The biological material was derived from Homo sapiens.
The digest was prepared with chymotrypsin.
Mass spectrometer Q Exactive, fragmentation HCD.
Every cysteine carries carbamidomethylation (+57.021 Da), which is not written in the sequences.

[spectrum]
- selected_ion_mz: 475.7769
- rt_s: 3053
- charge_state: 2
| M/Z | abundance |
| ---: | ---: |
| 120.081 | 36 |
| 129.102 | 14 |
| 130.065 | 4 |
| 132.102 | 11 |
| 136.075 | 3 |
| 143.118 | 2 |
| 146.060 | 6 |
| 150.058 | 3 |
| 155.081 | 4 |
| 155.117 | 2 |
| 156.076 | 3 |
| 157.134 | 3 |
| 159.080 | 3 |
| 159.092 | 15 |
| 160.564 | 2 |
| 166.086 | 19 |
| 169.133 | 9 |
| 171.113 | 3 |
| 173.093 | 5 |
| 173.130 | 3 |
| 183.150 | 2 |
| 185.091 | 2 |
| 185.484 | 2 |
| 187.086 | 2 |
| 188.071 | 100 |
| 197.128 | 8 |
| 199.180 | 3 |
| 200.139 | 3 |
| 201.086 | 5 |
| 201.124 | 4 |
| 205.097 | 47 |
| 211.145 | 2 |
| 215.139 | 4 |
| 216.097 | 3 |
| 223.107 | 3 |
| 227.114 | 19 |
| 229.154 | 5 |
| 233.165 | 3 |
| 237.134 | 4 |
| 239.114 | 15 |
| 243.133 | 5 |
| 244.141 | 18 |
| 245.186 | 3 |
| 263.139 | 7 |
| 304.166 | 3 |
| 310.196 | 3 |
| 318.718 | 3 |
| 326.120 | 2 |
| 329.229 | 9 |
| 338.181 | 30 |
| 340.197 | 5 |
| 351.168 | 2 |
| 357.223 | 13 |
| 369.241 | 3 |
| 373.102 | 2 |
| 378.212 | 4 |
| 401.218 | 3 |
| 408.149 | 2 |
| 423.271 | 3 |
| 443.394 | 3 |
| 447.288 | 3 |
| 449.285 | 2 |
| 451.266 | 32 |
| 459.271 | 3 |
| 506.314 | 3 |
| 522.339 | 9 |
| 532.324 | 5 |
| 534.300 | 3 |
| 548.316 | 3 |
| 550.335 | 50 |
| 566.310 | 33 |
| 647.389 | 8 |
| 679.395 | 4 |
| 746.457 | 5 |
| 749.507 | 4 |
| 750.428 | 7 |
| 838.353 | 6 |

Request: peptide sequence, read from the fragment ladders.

The precursor has m/z 475.7769 and charge 2+, which gives a neutral mass of 949.539 Da.

y ions, from the C-terminus, starting at water plus a proton (19.018):
y1 205.097: +186.079 = W
y2 304.166: +99.069 = V
y3 401.218: +97.052 = P
From the final y ion to the whole peptide (MH+): 549.33 = an open gap

With a proton (1.007) as the starting point, the b ladder from the N-terminus reads:
b2 239.114: +238.107 = a gap consistent with H + T
b3 338.181: +99.067 = V
b4 451.266: +113.085 = L/I
b5 550.335: +99.069 = V
b6 647.389: +97.054 = P
b7 746.457: +99.068 = V
How far from the last b ion to MH+ minus water? 186.08 = W

These singly charged ions give only part of the sequence: [238.107]VLVPVW. Each L may be isoleucine.

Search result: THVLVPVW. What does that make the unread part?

238.107 Da is TH, whose residues add up to 238.107.
The whole peptide comes to 949.539 Da, against 949.539 measured.

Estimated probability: 99%
What each peak is: Imm-W at 159.092, y1-H2O at 187.086, y1 at 205.097, b2 at 239.114, y2 at 304.166, b3 at 338.181, y3 at 401.218, a4 at 423.271, HVLV internal at 449.285, b4 at 451.266, a5 at 522.339, b5-H2O at 532.324, b5 at 550.335, b6 at 647.389, b7 at 746.457